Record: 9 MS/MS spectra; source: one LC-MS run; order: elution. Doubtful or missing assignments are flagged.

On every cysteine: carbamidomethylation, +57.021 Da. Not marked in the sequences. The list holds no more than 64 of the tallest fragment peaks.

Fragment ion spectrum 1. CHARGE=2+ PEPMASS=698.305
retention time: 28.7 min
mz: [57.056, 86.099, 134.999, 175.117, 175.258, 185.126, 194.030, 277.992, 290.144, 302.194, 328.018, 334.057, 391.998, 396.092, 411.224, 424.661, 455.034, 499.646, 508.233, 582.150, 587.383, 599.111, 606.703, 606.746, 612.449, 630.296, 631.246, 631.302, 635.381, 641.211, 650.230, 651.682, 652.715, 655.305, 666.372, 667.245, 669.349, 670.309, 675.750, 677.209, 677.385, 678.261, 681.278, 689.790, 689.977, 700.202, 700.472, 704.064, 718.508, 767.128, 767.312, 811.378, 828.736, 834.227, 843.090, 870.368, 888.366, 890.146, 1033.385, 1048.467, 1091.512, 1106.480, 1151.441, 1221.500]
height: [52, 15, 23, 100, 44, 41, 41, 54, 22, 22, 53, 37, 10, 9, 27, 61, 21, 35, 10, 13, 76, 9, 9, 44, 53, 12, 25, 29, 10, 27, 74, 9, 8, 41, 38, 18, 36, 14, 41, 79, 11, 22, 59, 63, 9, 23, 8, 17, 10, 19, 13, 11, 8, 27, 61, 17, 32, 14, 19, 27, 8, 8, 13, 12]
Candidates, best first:
1. LAVSDEENPEDR and a sodium ion in place of a proton (+21.982 Da), position not fixed by the fragments	uncertain
Explained peaks: 86.099 -> imm. L/I | 175.117 -> y1 | 185.126 -> b2 | 290.144 -> y2 | 508.233 -> b5 | 630.296 -> y5 | 689.790 -> precursor-17^2 | 870.368 -> y7-18 | 888.366 -> y7 | 1106.480 -> b10 | 1221.500 -> b11

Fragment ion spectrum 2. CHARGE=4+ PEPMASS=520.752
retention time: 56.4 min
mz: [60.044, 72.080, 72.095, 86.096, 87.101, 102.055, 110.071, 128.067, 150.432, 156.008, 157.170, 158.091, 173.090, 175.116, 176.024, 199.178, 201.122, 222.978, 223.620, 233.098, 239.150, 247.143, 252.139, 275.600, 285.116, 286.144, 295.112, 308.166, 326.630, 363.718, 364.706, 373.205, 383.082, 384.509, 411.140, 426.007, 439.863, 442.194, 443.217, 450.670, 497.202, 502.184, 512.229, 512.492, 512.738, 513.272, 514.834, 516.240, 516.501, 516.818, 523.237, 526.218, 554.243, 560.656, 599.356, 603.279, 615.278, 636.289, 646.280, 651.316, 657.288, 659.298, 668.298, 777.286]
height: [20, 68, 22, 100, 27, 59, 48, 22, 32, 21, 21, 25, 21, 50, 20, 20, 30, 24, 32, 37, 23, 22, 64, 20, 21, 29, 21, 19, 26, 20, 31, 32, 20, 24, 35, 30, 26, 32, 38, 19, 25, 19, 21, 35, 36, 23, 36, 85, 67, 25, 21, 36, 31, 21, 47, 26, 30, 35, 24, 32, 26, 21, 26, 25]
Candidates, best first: none found

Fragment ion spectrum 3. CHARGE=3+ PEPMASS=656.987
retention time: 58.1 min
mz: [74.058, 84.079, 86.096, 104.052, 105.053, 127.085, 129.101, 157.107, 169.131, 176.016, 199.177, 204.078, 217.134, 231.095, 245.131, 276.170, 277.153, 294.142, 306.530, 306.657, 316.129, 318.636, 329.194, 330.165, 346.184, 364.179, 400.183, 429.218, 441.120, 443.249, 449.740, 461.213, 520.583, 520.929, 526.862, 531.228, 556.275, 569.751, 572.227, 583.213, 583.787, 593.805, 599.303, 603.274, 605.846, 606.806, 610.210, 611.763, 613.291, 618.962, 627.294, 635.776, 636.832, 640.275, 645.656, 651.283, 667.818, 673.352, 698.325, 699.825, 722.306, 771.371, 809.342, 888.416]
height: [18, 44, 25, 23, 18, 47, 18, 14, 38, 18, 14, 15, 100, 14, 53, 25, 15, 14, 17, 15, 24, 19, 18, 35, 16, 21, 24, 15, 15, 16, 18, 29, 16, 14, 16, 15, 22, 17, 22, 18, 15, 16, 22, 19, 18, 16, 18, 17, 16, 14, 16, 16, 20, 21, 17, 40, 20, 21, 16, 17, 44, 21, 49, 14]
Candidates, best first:
1. LMTEVVGTGTK[+43.0058]SAEDMTR	probable
Formula: C79H137N23O31S2
Calculated mass: 1967.9292 Da
Explained peaks: 74.058 -> imm. T | 86.096 -> imm. L/I | 104.052 -> imm. M | 157.107 -> y1-18 | 217.134 -> a2 | 245.131 -> b2 | 276.170 -> y2 | 330.165 -> internal TEV | 346.184 -> b3 | 556.275 -> b5-18 | 569.751 -> y10^2 | 611.763 -> y11-17^2 | 640.275 -> y12-17^2 | 651.283 -> y5 | 673.352 -> b6 | 698.325 -> y13^2 | 722.306 -> y6 | 809.342 -> y7

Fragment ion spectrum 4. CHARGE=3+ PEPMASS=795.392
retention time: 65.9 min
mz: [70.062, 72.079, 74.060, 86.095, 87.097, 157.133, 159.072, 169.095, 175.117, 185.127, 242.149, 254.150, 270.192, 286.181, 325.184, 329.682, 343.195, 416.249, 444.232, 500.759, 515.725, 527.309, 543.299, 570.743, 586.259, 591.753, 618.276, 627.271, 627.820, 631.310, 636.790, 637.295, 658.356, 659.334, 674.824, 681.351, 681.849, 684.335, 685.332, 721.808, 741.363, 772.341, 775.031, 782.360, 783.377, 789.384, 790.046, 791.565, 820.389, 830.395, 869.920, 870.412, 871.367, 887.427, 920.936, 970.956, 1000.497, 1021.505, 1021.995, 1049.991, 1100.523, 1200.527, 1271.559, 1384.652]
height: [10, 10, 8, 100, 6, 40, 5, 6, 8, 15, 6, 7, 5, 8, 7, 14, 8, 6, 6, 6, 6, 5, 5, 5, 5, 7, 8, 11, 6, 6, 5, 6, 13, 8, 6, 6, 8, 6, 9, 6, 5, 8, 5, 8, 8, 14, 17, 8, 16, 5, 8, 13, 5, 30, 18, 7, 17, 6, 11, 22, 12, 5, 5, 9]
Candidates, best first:
1. ALTGTTTVDSGSASILGGDPTAVDR, carrying a sodium ion in place of a proton (+21.982 Da) at an undetermined site	probable
Explained peaks: 70.062 -> imm. P | 72.079 -> imm. V | 74.060 -> imm. T | 86.095 -> imm. L/I | 87.097 -> imm. L/I 13C | 157.133 -> a2 | 175.117 -> y1 | 185.127 -> b2 | 286.181 -> b3 | 325.184 -> b4-18 | 329.682 -> y6^2 | 343.195 -> b4 | 500.759 -> y10^2 | 543.299 -> y5-18 | 627.820 -> y13-17^2 | 658.356 -> y6 | 789.384 -> precursor-18^3 | 820.389 -> y17^2 | 830.395 -> y8 | 869.920 -> y18^2 | 870.412 -> y9-17 | 887.427 -> y9 | 970.956 -> y20^2 | 1000.497 -> y10 | 1021.505 -> y21^2 | 1049.991 -> y22^2 | 1100.523 -> y23^2 | 1271.559 -> b14 | 1384.652 -> b15

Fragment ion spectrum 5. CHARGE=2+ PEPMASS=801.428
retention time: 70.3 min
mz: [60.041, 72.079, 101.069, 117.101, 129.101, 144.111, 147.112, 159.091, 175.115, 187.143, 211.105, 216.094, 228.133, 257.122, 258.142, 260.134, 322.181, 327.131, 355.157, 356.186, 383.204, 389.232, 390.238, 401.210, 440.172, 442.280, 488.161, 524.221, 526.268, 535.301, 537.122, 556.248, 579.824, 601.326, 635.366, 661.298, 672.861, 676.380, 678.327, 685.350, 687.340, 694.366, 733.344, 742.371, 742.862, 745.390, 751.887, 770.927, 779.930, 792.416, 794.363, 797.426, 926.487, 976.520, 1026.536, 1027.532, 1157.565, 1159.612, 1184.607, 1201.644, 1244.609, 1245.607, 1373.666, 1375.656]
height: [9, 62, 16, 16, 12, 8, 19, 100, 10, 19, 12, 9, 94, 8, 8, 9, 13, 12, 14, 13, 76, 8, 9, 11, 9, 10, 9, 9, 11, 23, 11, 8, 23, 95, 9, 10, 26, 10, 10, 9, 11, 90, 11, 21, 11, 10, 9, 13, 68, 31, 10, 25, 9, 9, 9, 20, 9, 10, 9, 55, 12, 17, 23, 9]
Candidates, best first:
1. LTWPQEK[+43.0058]SSILEK	probable
Formula: C72H116N18O23
Calculated mass: 1600.8461 Da
Explained peaks: 129.101 -> y1-18 | 147.112 -> y1 | 159.091 -> imm. W | 187.143 -> a2 | 258.142 -> y2-18 | 355.157 -> internal PQE | 383.204 -> b3-18 | 389.232 -> y3 | 401.210 -> b3 | 601.326 -> y10^2 | 676.380 -> y6 | 685.350 -> y11-18^2 | 694.366 -> y11^2 | 792.416 -> precursor-18^2 | 926.487 -> b7 | 976.520 -> y8 | 1184.607 -> y10-17 | 1201.644 -> y10

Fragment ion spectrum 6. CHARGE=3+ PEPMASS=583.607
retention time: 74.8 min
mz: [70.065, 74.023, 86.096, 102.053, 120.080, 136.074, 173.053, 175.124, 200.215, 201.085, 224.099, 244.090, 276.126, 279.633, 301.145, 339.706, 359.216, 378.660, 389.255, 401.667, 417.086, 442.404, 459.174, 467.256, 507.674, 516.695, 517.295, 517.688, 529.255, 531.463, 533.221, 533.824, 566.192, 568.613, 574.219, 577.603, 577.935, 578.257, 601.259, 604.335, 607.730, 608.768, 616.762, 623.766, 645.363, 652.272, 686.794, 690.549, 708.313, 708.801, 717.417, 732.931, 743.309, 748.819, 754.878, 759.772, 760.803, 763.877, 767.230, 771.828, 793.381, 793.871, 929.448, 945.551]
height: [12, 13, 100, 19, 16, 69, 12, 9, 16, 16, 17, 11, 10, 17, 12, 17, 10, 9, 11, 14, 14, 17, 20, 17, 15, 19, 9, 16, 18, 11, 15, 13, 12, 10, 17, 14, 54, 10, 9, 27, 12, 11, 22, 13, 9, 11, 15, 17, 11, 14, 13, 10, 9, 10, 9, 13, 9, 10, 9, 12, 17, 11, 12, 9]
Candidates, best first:
1. YGILSTEDDISQTLR with a calcium ion in place of two protons (+37.947 Da) (unlocalised)	outside chance
Explained peaks: 86.096 -> imm. L/I | 136.074 -> imm. Y | 359.216 -> y6^2 | 389.255 -> y3 | 577.603 -> precursor-18^3 | 577.935 -> precursor-17^3 | 604.335 -> y5 | 708.313 -> y12^2 | 717.417 -> y6 | 793.381 -> y14^2 | 929.448 -> y8-18

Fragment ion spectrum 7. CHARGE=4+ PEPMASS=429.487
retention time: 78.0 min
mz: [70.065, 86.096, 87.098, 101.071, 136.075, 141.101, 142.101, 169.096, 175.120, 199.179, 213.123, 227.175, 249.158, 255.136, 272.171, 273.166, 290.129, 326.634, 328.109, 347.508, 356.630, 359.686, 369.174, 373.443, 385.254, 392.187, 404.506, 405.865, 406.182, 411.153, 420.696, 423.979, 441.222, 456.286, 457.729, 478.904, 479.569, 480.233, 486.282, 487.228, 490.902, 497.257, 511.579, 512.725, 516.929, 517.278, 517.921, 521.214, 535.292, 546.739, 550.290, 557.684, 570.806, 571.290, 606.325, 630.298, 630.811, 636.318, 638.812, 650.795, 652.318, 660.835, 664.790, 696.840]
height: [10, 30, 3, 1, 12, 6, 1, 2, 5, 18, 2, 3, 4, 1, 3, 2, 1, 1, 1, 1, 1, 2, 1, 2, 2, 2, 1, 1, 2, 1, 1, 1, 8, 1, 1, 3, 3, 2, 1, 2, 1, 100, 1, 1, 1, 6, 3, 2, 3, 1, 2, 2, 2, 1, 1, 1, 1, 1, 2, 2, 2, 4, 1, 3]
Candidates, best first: no peptide assigned

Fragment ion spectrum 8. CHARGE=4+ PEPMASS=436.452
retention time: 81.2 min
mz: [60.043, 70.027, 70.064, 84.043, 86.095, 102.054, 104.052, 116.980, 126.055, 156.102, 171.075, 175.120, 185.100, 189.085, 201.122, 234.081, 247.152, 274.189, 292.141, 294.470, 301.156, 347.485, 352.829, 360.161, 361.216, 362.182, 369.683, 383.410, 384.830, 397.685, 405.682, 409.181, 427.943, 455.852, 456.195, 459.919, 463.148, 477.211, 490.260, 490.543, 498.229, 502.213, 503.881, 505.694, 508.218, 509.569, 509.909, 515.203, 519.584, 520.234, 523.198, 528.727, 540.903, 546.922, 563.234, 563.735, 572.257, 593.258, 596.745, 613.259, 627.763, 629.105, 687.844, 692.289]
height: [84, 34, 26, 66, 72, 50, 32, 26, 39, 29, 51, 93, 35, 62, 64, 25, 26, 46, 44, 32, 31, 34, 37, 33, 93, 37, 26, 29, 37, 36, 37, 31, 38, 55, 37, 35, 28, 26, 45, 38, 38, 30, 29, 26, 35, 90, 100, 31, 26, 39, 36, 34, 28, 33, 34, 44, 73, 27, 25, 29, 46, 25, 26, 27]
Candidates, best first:
1. SEDILEEITGQESVR and a calcium ion in place of two protons (+37.947 Da), position not fixed by the fragments	uncertain
Explained peaks: 60.043 -> a1 | 86.095 -> imm. L/I | 102.054 -> imm. E | 175.120 -> y1 | 189.085 -> a2 | 274.189 -> y2 | 301.156 -> y5-17^2 | 361.216 -> y3 | 490.260 -> y4 | 528.727 -> y9^2 | 593.258 -> y10^2

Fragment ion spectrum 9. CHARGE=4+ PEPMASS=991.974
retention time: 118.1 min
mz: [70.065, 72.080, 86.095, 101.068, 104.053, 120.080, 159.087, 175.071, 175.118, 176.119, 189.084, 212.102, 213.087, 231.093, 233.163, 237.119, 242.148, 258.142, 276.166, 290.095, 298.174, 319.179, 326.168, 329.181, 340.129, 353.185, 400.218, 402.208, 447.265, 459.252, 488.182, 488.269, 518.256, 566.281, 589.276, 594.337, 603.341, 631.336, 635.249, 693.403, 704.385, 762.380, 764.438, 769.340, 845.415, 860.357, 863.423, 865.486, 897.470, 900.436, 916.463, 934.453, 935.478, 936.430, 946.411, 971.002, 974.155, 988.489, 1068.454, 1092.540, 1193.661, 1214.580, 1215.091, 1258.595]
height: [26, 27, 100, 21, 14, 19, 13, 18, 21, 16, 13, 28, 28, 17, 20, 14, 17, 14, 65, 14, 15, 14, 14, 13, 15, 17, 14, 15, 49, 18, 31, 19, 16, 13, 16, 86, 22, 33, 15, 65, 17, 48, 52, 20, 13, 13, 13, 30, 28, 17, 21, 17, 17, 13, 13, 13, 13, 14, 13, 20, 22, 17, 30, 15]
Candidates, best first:
1. LFEQLMTAGTGVSDSPSMGDFPDLGSMSLQTAVFK[+43.0058]TR	uncertain
Explained peaks: 70.065 -> imm. P | 72.080 -> imm. V | 86.095 -> imm. L/I | 104.053 -> imm. M | 120.080 -> imm. F | 175.118 -> y1 | 213.087 -> internal PD | 233.163 -> a2 | 242.148 -> internal QL | 258.142 -> internal TGV | 276.166 -> y2 | 290.095 -> internal SDS | 326.168 -> internal PDL | 329.181 -> internal SLQ | 400.218 -> internal QTAV | 447.265 -> y3 | 488.182 -> internal PSMGD | 488.269 -> y8-18^2 | 518.256 -> b4 | 594.337 -> y4 | 631.336 -> b5 | 635.249 -> internal PSMGDF | 693.403 -> y5 | 762.380 -> b6 | 764.438 -> y6 | 845.415 -> b7-18 | 863.423 -> b7 | 865.486 -> y7 | 897.470 -> y16^2 | 916.463 -> b8-18 | 934.453 -> b8 | 971.002 -> y17^2 | 1092.540 -> b10 | 1193.661 -> y10 | 1214.580 -> y22^2 | 1215.091 -> y22^2 13C

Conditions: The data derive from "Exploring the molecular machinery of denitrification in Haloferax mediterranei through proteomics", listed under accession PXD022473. The origin of the sample is Haloferax mediterranei ATCC 33500. Sample conditions: strain: R-4 (ATCC 33500); material: membrane fraction (detergent micelles); genotype: wild type; treatment: anaerobic with 50 mM nitrate (denitrifying); time: 6 days anaerobic incubation; medium: 20% salt water with 0.5% yeast extract; extract: Triton X-100 solubilised membrane proteins; method: reversed-phase peptide LC, positive ESI QTOF, Auto MS/MS. The peptides come from proteins digested with trypsin. Fragmented by CID.